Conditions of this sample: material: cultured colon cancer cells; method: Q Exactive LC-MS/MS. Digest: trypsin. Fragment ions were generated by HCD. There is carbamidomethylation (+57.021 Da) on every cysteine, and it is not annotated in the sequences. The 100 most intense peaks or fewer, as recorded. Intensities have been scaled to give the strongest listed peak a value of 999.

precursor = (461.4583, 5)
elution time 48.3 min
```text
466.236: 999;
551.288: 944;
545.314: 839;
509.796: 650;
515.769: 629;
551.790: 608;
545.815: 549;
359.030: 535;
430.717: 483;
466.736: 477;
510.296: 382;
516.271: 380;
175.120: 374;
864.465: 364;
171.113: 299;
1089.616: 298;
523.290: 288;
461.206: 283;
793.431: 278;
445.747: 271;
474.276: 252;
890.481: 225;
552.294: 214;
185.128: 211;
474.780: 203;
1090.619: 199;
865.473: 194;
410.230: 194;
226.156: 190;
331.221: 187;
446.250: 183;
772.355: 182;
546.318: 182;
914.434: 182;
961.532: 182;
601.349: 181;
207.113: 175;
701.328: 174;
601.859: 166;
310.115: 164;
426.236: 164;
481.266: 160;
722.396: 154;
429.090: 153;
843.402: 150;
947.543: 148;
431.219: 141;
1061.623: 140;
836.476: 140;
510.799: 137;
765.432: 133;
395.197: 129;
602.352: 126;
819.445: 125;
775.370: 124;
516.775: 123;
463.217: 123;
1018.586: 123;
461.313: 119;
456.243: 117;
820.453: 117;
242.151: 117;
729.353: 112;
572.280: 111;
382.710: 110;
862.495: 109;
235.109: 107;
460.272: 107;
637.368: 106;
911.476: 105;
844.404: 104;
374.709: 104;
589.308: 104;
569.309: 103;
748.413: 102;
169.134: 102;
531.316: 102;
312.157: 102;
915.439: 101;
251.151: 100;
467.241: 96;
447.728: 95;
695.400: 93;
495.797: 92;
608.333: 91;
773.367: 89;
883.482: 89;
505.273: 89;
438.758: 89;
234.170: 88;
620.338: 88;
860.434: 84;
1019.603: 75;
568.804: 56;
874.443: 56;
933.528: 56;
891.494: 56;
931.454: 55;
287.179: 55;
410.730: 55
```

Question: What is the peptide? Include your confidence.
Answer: KPPARPSAAAAAIAVAAAEEERR
Match confidence: 0.99

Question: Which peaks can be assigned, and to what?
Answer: y1 at 175.120, y2 at 331.221, y4 at 589.308, y6^2+ at 395.197, y7^2+ at 430.717, y8^2+ at 466.236, y9^2+ at 515.769, y10^2+ at 551.288, b2 at 226.156, b9^2+ at 438.758, b10 at 947.543, b10^2+ at 474.276, b11 at 1018.586, b11^2+ at 509.796, b12 at 1089.616, b12^2+ at 545.314, b13^2+ at 601.859, y4-NH3 at 572.280, y5-NH3 at 701.328, y6-NH3 at 772.355, y7-NH3 at 843.402, y8-NH3 at 914.434, a12 at 1061.623, internal-AV at 171.113, internal-AI at 185.128, internal-AVA at 242.151, y7^2+ M+1 at 431.219, y8^2+ M+1 at 466.736, y8^2+ M+2 at 467.241, b10^2+ M+1 at 474.780, b11^2+ M+1 at 510.296, b11^2+ M+2 at 510.799, y9^2+ M+1 at 516.271, y9^2+ M+2 at 516.775, b12^2+ M+1 at 545.815, b12^2+ M+2 at 546.318, y10^2+ M+1 at 551.790, y10^2+ M+2 at 552.294, y7-NH3 M+1 at 844.404, y8-NH3 M+1 at 915.439, b12 M+1 at 1090.619

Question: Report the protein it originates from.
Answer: U3 small nucleolar RNA-associated protein 18 homolog (UTP18, Q9Y5J1), residues 49 to 71.